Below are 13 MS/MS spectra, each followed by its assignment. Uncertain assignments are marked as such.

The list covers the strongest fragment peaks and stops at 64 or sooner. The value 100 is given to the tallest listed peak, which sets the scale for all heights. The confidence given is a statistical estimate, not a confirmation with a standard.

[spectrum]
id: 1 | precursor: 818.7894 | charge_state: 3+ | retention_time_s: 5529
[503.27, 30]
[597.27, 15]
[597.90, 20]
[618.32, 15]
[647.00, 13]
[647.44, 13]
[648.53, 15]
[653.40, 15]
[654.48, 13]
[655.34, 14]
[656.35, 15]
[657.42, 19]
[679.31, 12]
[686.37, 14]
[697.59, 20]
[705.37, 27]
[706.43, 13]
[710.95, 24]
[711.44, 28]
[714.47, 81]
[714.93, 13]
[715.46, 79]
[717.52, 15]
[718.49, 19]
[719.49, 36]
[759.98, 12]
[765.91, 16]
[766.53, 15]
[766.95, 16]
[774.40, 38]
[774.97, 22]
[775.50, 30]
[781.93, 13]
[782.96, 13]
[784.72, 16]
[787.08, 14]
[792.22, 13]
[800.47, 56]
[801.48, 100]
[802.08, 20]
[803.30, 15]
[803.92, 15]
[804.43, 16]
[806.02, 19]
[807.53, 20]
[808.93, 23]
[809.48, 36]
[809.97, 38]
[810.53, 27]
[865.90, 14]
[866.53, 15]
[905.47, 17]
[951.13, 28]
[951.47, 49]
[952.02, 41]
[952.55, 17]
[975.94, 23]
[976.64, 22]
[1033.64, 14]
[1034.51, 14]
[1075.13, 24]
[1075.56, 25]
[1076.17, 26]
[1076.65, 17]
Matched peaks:
m/z 503.27: y4
m/z 618.32: y5 +D
m/z 705.37: y6 +S
m/z 905.47: y8 +SI
m/z 774.97: b8^2
m/z 1076.17: b14^2
m/z 809.48: b9-H2O^2
m/z 706.43: y6 isotope
Possible identities:
  [+304.2054]-K[+304.2054]QISNLQQSISDAEQR with an M+1 precursor	likely, 70%
  [+304.2054]-K[+304.2054]Q[+0.9840]ISNLQQSISDAEQR	unlikely, 5%

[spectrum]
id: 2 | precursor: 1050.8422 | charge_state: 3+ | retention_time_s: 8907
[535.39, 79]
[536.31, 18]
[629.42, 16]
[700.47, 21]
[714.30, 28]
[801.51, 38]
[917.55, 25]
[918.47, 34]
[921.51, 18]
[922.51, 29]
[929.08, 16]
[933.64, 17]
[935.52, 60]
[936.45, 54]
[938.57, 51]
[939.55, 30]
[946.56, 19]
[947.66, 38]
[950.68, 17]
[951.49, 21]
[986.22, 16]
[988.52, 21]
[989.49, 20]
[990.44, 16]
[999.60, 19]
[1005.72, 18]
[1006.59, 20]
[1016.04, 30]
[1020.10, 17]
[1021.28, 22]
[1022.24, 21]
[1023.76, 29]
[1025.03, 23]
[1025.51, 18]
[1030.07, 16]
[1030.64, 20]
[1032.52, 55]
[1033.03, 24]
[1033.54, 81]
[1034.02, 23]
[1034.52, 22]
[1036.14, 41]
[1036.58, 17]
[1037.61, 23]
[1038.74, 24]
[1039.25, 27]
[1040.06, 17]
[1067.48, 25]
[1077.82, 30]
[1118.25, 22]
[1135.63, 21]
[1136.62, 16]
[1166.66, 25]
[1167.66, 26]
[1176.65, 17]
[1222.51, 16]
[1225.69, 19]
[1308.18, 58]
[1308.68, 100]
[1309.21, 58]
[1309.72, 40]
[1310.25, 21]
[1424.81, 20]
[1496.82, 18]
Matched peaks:
m/z 629.42: y5
m/z 700.47: y6 +A
m/z 801.51: y7 +T
m/z 938.57: y8 +H
m/z 1037.61: y9 +V
m/z 1166.66: y10 +E
m/z 1308.18: y22^2
m/z 535.39: b2 +[+304.2054]-DD
m/z 988.52: b6
m/z 1135.63: b7 +F
m/z 1222.51: b8 +S
m/z 1225.69: b18^2
m/z 921.51: y8-NH3
m/z 536.31: b2 isotope
m/z 939.55: y8 isotope
m/z 1136.62: b7 isotope
Possible identities:
  [+304.2054]-DDPEVQFSWFVDDVEVHTAQTQPR with an M+1 precursor	possible, 60%

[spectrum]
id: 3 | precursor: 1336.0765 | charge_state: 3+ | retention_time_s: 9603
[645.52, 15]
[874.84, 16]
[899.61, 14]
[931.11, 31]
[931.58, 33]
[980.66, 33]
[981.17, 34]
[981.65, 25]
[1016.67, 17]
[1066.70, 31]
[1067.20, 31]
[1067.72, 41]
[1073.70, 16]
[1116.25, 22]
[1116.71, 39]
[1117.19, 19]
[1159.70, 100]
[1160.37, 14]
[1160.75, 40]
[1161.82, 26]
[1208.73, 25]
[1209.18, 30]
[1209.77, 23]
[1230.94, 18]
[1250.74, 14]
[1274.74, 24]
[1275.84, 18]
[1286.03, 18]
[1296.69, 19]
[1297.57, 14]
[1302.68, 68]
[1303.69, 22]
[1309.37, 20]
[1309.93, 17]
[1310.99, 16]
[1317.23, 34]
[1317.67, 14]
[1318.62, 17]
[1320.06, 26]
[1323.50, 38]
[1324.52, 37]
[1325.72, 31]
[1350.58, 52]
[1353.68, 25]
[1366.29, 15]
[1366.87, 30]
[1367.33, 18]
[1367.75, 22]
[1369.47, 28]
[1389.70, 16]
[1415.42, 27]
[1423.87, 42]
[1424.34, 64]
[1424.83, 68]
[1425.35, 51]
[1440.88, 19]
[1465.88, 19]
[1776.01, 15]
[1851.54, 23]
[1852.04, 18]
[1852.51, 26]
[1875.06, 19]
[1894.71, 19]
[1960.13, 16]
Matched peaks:
m/z 899.61: y5
m/z 1159.70: y7 +PY
m/z 1274.74: y8 +D
m/z 1389.70: y9 +D
m/z 645.52: b3 +[+304.2054]-NII
m/z 1016.67: b6 +LEE
m/z 1073.70: b7 +G
m/z 874.84: b10^2 +K[+304.2054]EI
m/z 931.11: b11^2 +L
m/z 1960.13: b12 +V
m/z 980.66: b12^2
m/z 1066.70: b14^2 +GD
m/z 1116.25: b15^2 +V
m/z 1209.18: b17^2 +GQ
m/z 1366.29: b20^2 +TVD
m/z 1423.87: b21^2 +D
m/z 1275.84: y8 isotope
Possible identities:
  [+304.2054]-NIILEEGK[+304.2054]EILVGDVGQTVDDPYTTFVK[+304.2054] with an M+1 precursor	possible, 60%
  [+304.2054]-NIILEEGK[+304.2054]EILVGDVGQ[+0.9840]TVDDPYTTFVK[+304.2054]	unlikely, 25%
The extra dalton could be deamidation or an isotope peak.

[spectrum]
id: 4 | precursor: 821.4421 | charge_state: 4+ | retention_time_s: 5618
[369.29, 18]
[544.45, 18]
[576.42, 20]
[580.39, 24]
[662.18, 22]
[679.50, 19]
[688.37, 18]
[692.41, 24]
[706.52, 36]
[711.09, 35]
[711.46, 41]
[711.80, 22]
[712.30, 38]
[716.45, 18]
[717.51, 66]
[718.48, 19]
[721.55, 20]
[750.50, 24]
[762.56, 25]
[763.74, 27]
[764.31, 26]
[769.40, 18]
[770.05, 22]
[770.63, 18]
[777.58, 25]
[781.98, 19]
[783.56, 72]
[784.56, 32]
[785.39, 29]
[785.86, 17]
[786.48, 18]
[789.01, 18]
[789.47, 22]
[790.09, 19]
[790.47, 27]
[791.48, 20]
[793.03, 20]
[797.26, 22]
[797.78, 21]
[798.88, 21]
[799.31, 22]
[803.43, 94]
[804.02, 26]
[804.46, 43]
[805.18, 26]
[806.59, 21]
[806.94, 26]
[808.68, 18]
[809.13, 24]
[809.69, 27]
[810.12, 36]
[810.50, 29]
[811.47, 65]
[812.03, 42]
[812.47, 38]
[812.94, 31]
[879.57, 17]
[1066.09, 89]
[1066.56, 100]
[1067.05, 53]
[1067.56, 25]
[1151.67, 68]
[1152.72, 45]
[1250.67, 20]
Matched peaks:
m/z 580.39: y2 +K[+304.2054]E
m/z 679.50: y3 +V
m/z 750.50: y4 +A
m/z 1066.56: y18^2
m/z 544.45: b3 +[+304.2054]-APA
m/z 783.56: b6 +PAA
m/z 1151.67: b10
m/z 789.01: b14^2
m/z 784.56: b6 isotope
m/z 1152.72: b10 isotope
Possible identities:
  [+304.2054]-APAPAAPAAEPQAEAPVASSEQSVAVK[+304.2054]E with an M+1 precursor	likely, 80%
  [+304.2054]-APAPAAPAAEPQAEAPVASSEQ[+0.9840]SVAVK[+304.2054]E	unlikely, 5%
The extra dalton could be deamidation or an isotope peak.

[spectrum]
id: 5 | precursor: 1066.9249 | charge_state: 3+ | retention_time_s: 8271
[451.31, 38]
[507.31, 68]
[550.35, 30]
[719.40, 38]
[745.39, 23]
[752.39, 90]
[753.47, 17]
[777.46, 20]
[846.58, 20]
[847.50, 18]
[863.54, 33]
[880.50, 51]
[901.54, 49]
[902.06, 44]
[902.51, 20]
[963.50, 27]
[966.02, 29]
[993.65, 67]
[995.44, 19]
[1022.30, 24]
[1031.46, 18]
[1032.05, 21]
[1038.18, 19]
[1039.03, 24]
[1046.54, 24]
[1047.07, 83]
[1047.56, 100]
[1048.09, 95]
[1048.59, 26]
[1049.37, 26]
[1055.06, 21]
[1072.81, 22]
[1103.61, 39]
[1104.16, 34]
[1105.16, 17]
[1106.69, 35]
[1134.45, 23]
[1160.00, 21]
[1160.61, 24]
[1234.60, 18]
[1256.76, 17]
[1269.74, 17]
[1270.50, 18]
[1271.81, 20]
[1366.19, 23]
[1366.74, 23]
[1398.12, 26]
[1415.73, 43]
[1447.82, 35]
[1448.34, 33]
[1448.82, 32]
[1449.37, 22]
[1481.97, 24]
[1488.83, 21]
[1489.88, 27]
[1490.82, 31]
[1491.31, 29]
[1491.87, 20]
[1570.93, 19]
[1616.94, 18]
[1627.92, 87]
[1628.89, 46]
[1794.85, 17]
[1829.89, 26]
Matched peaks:
m/z 451.31: y1 +K[+304.2054]
m/z 550.35: y2 +V
m/z 752.39: y4 +N[+0.9840]S
m/z 880.50: y5 +Q
m/z 993.65: y6 +L
m/z 1106.69: y7 +L
m/z 1269.74: y8 +Y
m/z 846.58: b5
m/z 1488.83: b11
m/z 1616.94: b12 +Q
m/z 901.54: b14^2 +NA
m/z 966.02: b15^2 +Q
m/z 1047.56: b16^2 +Y
m/z 1103.61: b17^2 +L
m/z 1160.61: b18^2 +L
m/z 1038.18: b16-H2O^2
m/z 745.39: b11^2 or b4
m/z 753.47: y4 isotope
Possible identities:
  [+304.2054]-IITITGTQDQIQNAQYLLQN[+0.9840]SVK[+304.2054]	probable, 95%

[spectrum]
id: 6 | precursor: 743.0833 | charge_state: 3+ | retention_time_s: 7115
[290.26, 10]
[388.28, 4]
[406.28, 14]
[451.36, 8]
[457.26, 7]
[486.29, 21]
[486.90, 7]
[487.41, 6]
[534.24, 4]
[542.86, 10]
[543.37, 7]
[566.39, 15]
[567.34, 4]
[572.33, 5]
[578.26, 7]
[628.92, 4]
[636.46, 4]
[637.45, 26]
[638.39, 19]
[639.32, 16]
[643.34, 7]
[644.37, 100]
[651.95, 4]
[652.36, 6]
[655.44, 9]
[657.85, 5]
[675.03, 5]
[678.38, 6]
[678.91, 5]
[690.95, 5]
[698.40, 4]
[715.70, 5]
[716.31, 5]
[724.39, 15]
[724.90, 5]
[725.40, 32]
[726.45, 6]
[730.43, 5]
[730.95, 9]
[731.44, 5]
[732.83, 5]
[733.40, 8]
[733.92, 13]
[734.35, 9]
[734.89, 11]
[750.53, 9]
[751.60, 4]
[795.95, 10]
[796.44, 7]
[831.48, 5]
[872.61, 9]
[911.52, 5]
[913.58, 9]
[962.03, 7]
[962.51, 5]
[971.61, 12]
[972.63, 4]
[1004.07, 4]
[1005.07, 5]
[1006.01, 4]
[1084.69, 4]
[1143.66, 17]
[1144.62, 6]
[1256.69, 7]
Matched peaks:
m/z 451.36: y1 +K[+304.2054]
m/z 566.39: y2 +D
m/z 637.45: y3 +A
m/z 750.53: y4 +L
m/z 913.58: y5 +Y
m/z 457.26: y5^2
m/z 1143.66: y7 +N[+0.9840]D
m/z 572.33: y7^2
m/z 1256.69: y8 +L
m/z 628.92: y8^2
m/z 678.38: y9^2 +V
m/z 911.52: y14^2
m/z 406.28: b1 +[+304.2054]-T
m/z 872.61: b6
m/z 971.61: b7 +V
m/z 486.29: b7^2
m/z 1084.69: b8 +L
m/z 542.86: b8^2
m/z 795.95: b12^2
m/z 831.48: b13^2 +A
m/z 730.43: b11-H2O^2
m/z 733.40: y10-H2O^2 or y4-NH3
m/z 567.34: y2 isotope
m/z 751.60: y4 isotope
m/z 972.63: b7 isotope
m/z 1144.62: y7 isotope
Possible identities:
  [+304.2054]-TPAGLQVLN[+0.9840]DYLADK[+304.2054]	probable, 95%

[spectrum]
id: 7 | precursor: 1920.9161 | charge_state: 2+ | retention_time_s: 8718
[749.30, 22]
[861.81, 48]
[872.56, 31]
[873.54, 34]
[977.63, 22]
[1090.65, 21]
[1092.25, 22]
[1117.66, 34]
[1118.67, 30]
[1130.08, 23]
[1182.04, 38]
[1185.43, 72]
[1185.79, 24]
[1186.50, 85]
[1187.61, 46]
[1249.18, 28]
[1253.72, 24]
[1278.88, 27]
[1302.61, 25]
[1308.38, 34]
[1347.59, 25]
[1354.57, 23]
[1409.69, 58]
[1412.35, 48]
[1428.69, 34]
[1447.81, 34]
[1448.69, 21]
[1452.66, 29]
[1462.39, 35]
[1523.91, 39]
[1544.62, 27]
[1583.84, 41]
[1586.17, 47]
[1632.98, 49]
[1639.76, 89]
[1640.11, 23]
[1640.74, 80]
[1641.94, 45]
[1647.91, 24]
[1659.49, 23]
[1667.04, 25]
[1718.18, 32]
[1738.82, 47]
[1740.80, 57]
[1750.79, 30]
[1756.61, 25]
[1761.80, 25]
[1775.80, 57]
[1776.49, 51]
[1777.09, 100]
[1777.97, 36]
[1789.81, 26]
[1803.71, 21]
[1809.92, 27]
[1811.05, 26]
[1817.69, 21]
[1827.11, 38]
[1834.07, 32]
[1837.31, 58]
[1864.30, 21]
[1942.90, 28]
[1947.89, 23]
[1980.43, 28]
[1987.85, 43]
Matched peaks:
m/z 749.30: y7
m/z 1185.43: y11
m/z 1639.76: y15
m/z 1738.82: y16 +V
m/z 1809.92: y17 +A
m/z 873.54: b6
m/z 1117.66: b8 +ED
m/z 1775.80: b14
m/z 1428.69: b11-H2O
m/z 1118.67: b8 isotope
m/z 1811.05: y17 isotope
Possible identities:
  [+304.2054]-LGLGIDEDEVTAEEPSAAVPDEIPPLEGDEDASR with an M+1 precursor	possible, 60%

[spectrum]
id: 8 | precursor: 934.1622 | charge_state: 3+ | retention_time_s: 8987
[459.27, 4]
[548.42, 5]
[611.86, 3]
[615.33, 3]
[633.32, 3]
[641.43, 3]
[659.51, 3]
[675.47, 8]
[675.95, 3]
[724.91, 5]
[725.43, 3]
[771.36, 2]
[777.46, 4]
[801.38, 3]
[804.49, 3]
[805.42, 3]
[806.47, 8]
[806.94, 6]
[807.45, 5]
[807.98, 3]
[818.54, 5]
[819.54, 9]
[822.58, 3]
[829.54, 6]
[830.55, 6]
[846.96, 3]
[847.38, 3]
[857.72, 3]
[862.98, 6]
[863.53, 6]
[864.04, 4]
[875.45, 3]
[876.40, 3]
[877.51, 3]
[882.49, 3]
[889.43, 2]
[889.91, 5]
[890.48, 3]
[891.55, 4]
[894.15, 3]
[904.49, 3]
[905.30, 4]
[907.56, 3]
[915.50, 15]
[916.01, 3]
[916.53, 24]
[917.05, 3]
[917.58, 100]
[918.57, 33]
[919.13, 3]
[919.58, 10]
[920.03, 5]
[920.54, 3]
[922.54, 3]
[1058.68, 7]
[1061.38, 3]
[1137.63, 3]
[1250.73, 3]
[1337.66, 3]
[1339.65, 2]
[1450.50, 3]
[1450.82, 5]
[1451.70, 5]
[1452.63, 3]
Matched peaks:
m/z 806.47: y4
m/z 907.56: y5 +T
m/z 1337.66: y9
m/z 920.03: y14^2
m/z 890.48: y5-NH3
Possible identities:
  [+304.2054]-EELLATDSAIDILGFTPEEK[+304.2054] with an M+1 precursor	possible, 60%
  [+304.2054]-EELFAITNIDDTVDNFHAK[+304.2054]	unlikely, 5%
Different peptides fit this precursor.

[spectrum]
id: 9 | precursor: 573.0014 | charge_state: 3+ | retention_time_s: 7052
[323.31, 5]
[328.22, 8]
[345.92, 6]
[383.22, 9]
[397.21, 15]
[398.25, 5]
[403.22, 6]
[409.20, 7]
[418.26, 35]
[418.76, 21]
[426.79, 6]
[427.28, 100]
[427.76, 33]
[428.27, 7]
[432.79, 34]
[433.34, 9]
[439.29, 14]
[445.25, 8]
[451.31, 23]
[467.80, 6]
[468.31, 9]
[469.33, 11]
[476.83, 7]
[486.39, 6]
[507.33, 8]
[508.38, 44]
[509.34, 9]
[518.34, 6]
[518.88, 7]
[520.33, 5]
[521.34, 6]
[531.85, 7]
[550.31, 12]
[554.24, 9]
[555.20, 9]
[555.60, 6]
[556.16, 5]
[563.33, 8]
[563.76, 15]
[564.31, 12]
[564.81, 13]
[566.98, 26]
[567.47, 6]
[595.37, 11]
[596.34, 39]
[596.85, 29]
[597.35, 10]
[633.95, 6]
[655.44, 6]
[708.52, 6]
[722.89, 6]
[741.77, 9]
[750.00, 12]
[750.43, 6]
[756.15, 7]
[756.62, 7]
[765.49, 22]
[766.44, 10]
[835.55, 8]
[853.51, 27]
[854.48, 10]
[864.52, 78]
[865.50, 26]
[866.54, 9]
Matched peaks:
m/z 451.31: y1 +K[+304.2054]
m/z 508.38: y2 +G
m/z 655.44: y3 +F
m/z 328.22: y3^2
m/z 853.51: y5 +PT
m/z 427.28: y5^2
m/z 476.83: y6^2 +V
m/z 765.49: b4
m/z 864.52: b5 +V
m/z 432.79: b5^2
m/z 531.85: b7^2 +PT
m/z 835.55: y5-H2O
m/z 418.26: y5-H2O^2
m/z 596.34: b8-H2O^2
m/z 566.98: precursor-H2O^3
m/z 509.34: y2 isotope
m/z 766.44: b4 isotope
m/z 854.48: y5 isotope
m/z 865.50: b5 isotope
Possible identities:
  [+304.2054]-FVN[+0.9840]VVPTFGK[+304.2054]	probable, 95%

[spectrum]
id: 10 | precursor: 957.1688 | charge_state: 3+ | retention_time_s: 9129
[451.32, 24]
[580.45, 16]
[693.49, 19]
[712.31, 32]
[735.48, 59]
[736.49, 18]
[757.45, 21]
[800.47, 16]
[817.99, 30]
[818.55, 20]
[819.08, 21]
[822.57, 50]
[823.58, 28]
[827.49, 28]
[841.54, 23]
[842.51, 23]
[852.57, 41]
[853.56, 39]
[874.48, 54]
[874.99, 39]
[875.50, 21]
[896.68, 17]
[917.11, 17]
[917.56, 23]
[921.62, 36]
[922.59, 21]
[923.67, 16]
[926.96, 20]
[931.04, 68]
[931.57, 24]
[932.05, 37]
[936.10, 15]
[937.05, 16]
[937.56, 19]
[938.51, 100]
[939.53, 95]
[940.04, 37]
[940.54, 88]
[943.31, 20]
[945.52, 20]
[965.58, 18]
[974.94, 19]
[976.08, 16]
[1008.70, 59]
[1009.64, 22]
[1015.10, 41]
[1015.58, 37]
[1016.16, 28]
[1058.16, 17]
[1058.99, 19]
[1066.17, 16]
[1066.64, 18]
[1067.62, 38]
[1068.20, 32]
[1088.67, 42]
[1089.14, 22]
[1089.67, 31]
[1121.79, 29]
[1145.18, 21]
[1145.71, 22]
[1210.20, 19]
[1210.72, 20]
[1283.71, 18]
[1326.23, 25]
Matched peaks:
m/z 451.32: y1 +K[+304.2054]
m/z 580.45: y2 +E
m/z 693.49: y3 +I
m/z 822.57: y4 +E
m/z 921.62: y5 +V
m/z 1008.70: y6 +S
m/z 1121.79: y7 +L
m/z 1067.62: y16^2
m/z 712.31: y16^3
m/z 735.48: b4
m/z 1066.64: b7 +PSF
m/z 817.99: b12^2
m/z 874.48: b13^2 +L
m/z 931.04: b14^2 +L
m/z 1088.67: b17^2 +SVE
m/z 1145.18: b18^2 +I
m/z 965.58: b15-H2O^2
m/z 1015.10: b16-H2O^2
m/z 736.49: b4 isotope
m/z 823.58: y4 isotope
m/z 922.59: y5 isotope
m/z 1009.64: y6 isotope
Possible identities:
  [+304.2054]-DSLDPSFTHAMQLLSVEIEK[+304.2054] with an M+1 precursor	possible, 45%
  [+304.2054]-DSLDPSFTHAMQ[+0.9840]LLSVEIEK[+304.2054]	unlikely, 35%
The extra dalton could be deamidation or an isotope peak.

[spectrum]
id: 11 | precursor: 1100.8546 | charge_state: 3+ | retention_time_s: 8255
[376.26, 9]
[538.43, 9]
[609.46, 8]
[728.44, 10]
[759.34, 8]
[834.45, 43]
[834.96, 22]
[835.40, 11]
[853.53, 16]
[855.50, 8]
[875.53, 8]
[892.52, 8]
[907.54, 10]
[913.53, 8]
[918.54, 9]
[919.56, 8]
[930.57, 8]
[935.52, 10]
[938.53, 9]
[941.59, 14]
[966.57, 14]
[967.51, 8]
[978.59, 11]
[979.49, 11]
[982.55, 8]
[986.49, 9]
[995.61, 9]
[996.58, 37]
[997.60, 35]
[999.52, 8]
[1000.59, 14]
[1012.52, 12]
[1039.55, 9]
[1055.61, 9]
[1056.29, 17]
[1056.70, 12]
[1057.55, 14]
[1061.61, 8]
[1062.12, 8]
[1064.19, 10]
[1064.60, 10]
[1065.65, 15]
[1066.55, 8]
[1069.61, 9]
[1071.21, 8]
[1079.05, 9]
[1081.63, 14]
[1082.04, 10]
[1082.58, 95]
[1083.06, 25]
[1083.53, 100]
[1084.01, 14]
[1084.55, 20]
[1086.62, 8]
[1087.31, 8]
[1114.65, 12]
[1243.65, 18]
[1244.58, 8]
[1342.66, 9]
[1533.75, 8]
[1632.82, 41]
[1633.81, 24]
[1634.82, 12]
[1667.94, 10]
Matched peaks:
m/z 538.43: y2 +SK[+304.2054]
m/z 609.46: y3 +A
m/z 853.53: y5 +DE
m/z 1000.59: y6 +F
m/z 1114.65: y7 +N
m/z 1243.65: y8 +E
m/z 1342.66: y9 +V
m/z 728.44: y10^2 +L
m/z 1667.94: y12 +PD
m/z 834.45: y12^2
m/z 376.26: b1 +[+304.2054]-A
m/z 1533.75: b12
m/z 1632.82: b13 +V
m/z 979.49: b16^2 +PDL
m/z 982.55: y6-H2O
m/z 1244.58: y8 isotope
m/z 1633.81: b13 isotope
Possible identities:
  [+304.2054]-APLATGEDDDDEVPDLVENFDEASK[+304.2054] with an M+1 precursor	probable, 85%

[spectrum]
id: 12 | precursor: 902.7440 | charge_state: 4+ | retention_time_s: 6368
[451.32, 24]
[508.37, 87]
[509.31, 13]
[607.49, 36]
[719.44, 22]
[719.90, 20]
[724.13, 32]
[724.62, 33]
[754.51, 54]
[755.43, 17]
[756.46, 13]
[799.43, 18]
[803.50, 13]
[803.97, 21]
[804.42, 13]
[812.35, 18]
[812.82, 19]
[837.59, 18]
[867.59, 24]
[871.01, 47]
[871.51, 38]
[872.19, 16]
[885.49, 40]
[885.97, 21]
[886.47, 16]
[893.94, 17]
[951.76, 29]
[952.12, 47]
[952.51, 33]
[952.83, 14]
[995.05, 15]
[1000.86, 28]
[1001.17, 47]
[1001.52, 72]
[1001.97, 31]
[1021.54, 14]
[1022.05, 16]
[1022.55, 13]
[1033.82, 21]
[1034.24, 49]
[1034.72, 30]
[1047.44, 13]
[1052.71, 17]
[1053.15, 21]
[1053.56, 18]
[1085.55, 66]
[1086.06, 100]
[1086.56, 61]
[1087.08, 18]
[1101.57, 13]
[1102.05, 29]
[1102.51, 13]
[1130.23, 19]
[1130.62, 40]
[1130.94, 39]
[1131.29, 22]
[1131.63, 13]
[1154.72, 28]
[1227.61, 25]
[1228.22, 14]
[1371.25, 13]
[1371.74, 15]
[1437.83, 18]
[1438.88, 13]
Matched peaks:
m/z 451.32: y1 +K[+304.2054]
m/z 508.37: y2 +G
m/z 607.49: y3 +V
m/z 754.51: y4 +F
m/z 867.59: y5 +I
m/z 1154.72: y8 +GTE
m/z 1437.83: y11 +PSV
m/z 719.44: y11^2
m/z 1001.52: y16^2
m/z 803.97: b10^2
m/z 885.49: b11^2 +Y
m/z 1021.54: b14^2 +SGQ
m/z 1086.06: b15^2 +Q
m/z 1227.61: b18^2 +PSV
m/z 509.31: y2 isotope
m/z 755.43: y4 isotope
m/z 1438.88: y11 isotope
Possible identities:
  [+304.2054]-K[+304.2054]YGGPPPDSVYSGQQPSVGTEIFVGK[+304.2054] with an M+1 precursor	unlikely, 35%
  [+304.2054]-K[+304.2054]YGGPPPDSVYSGQQ[+0.9840]PSVGTEIFVGK[+304.2054]	unlikely, 25%
  [+304.2054]-K[+304.2054]YGGPPPDSVYSGQ[+0.9840]QPSVGTEIFVGK[+304.2054]	unlikely, 25%

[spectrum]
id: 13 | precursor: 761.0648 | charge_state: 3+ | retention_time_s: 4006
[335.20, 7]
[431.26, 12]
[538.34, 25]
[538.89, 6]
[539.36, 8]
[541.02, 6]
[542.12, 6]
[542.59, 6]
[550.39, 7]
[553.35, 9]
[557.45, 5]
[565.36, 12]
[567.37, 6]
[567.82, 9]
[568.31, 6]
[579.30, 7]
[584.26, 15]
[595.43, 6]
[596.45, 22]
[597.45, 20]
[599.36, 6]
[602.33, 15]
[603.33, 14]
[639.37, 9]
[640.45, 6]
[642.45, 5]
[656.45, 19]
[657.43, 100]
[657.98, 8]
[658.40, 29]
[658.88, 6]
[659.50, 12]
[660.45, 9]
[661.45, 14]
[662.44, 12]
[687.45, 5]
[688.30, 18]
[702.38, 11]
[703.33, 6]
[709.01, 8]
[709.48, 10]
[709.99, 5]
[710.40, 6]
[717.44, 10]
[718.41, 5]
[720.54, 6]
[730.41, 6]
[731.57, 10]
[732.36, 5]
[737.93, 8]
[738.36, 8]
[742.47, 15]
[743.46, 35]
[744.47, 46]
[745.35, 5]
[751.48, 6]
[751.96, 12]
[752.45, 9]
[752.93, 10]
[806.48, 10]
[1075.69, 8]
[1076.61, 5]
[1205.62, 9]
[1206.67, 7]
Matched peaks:
m/z 709.48: y3 +EEK[+304.2054]
m/z 806.48: y4 +P
m/z 1075.69: y7 +PAT
m/z 538.34: y7^2
m/z 602.33: y9^2 +GA
m/z 702.38: y11^2 +AE
m/z 567.82: b9^2
m/z 1205.62: b10 +A
m/z 687.45: b12^2 +PA
m/z 737.93: b13^2 +T
m/z 1076.61: y7 isotope
m/z 1206.67: b10 isotope
Possible identities:
  [+304.2054]-ESTPGTAEGAPATPEEK[+304.2054] with an M+1 precursor	likely, 75%

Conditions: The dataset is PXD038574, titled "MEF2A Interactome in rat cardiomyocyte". Taxonomy: Rattus norvegicus. Sample conditions: strain: Sprague Dawley; material: primary neonatal cardiomyocytes; treatment: anti-Flag immunoprecipitation; medium: DMEM/F12 with 10% fetal bovine serum; mixed conditions: 3 Flag-MEF2A transfected and 3 non-transfected control IPs. Cleavage enzyme: trypsin. Spectra were acquired by CID fragmentation; the instrument was Orbitrap Fusion. Fragments were measured at unit resolution, so match them within 0.5 m/z.